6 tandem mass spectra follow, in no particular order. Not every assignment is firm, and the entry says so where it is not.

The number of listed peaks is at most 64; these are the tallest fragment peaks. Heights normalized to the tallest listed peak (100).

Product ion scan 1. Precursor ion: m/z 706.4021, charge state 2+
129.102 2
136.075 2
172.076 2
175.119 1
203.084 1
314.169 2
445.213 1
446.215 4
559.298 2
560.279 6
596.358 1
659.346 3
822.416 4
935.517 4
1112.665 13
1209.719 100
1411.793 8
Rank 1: MAPPQISAEVLKK
Chance of being right: 60%
Close rivals: something else (prob. 40%)
Fragment ions: y10 1112.67, y11 1209.72, b2 203.08, y1-H2O 129.10, y11-H2O++ 596.36, prec 1411.79

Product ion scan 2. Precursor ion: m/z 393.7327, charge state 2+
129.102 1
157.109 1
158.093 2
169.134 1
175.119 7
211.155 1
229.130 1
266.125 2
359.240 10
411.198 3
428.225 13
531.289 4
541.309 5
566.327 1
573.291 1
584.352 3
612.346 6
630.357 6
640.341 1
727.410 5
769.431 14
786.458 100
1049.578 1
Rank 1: RVGDLAR
Chance of being right: 99%
Theoretical neutral mass: 785.4508 Da | Precursor error: +0.1 ppm | Matched intensity: 85% | Order not shown by the fragments: G3-D4
Fragment ions: y1 175.12, y3 359.24, y5 531.29, y6 630.36, b4 428.23, b5 541.31, b6 612.35, y1-H2O 157.11, y1-NH3 158.09, y2-NH3 229.13, b4-NH3 411.20, a6 584.35, prec 786.46

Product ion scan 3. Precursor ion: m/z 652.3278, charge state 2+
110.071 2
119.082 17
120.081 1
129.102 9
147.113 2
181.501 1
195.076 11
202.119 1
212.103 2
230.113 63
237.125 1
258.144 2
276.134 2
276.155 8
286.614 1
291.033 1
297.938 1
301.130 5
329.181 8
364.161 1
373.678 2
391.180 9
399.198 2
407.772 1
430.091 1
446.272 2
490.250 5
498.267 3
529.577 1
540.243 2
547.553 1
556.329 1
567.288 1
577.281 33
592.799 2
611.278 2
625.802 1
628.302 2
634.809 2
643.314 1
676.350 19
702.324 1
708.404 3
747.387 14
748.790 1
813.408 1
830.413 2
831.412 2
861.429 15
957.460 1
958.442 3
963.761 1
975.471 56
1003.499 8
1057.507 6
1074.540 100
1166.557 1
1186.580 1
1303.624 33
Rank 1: TQVNNAVSVDEK
Chance of being right: 99%
Theoretical neutral mass: 1302.6416 Da | Precursor error: -0.4 ppm | Matched intensity: 75% | Order not shown by the fragments: T1-Q2
Fragment ions: y1 147.11, y2 276.16, y3 391.18, y4 490.25, y5 577.28, y6 676.35, y7 747.39, y8 861.43, y9 975.47, y10 1074.54, b2 230.11, b3 329.18, b6 628.30, y1-H2O 129.10, y2-H2O 258.14, y9-H2O 957.46, y9-NH3 958.44, y10-NH3 1057.51, y11-H2O++ 592.80, b2-H2O 212.10, b5-NH3 540.24, b6-NH3 611.28, a2 202.12, int VNNA 399.20

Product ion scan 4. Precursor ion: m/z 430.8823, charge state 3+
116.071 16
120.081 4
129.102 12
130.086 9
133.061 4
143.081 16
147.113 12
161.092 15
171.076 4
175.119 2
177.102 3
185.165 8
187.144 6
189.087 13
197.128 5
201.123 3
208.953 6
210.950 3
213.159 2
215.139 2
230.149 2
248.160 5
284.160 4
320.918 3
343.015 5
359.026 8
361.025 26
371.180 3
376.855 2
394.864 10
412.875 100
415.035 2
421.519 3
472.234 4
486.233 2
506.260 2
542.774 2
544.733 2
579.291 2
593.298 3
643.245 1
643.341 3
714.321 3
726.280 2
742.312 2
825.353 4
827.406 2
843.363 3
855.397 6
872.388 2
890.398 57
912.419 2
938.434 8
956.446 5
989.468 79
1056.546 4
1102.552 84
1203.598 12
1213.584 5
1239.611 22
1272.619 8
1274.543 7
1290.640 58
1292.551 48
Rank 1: STTSTPHDAVFK
Chance of being right: 85%
Close rivals: something else (prob. 15%)
Theoretical neutral mass: 1289.6252 Da | Precursor error: -0.1 ppm | Matched intensity: 23% | Order not shown by the fragments: T3-A9, V10-F11
Fragment ions: y1 147.11, y3++ 197.13, y10 1102.55, y11 1203.60, b2 189.09, y1-H2O 129.10, y1-NH3 130.09, y10-H2O++ 542.77, y11-H2O++ 593.30, b2-H2O 171.08, a2 161.09, immonium F 120.08

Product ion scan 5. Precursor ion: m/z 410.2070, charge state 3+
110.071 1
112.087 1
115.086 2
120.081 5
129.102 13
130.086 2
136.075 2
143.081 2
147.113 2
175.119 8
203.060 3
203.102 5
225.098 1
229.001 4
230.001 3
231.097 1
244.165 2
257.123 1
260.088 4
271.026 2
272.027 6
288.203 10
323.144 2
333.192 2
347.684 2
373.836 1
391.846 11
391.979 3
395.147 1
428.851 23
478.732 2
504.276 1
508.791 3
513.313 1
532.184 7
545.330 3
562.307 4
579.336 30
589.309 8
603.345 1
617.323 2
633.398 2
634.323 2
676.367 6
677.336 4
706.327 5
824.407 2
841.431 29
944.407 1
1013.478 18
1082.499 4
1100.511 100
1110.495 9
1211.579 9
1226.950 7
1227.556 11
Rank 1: KSGDFDTFRR
Chance of being right: 99%
Theoretical neutral mass: 1227.5996 Da | Precursor error: -0.4 ppm | Matched intensity: 53% | Order not shown by the fragments: T7-R9
Fragment ions: y1 175.12, y4 579.34, y5++ 347.68, y6 841.43, y7++ 478.73, y8 1013.48, y9 1100.51, y4-NH3 562.31, y5-NH3 677.34, y6-NH3 824.41, y9-H2O 1082.50, int SGD 260.09, immonium R-NH3 112.09, immonium F 120.08

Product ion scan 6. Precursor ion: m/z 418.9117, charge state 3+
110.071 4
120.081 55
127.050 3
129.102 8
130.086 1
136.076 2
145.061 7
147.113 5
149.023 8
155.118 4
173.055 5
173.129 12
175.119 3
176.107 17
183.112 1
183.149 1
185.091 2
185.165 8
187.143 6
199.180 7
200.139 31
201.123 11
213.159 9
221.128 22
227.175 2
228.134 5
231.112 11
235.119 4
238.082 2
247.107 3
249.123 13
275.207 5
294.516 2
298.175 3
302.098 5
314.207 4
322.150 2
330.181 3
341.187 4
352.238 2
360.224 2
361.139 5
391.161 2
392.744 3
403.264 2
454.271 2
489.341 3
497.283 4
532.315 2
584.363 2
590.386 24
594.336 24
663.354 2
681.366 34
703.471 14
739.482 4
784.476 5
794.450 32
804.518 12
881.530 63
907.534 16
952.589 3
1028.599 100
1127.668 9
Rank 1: FTVLISPHVNK
Chance of being right: 99%
Theoretical neutral mass: 1253.7132 Da | Precursor error: +0.1 ppm | Matched intensity: 38% | Order not shown by the fragments: F1-T2, V9-N10
Fragment ions: y1 147.11, y3 360.22, y4 497.28, y5 594.34, y6 681.37, y6++ 341.19, y7 794.45, y8 907.53, y8++ 454.27, b2 249.12, y1-H2O 129.10, y1-NH3 130.09, y6-H2O 663.35, b2-H2O 231.11, b3-H2O 330.18, a2 221.13, int ISP 298.18, int TVL 314.21, int SPH 322.15, immonium H 110.07, immonium F 120.08

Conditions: Proteolysis was carried out with trypsin. Data were collected on Orbitrap Fusion Lumos. The peak lists were processed by MaxQuant, which moves fragments of known charge to their 1+ m/z.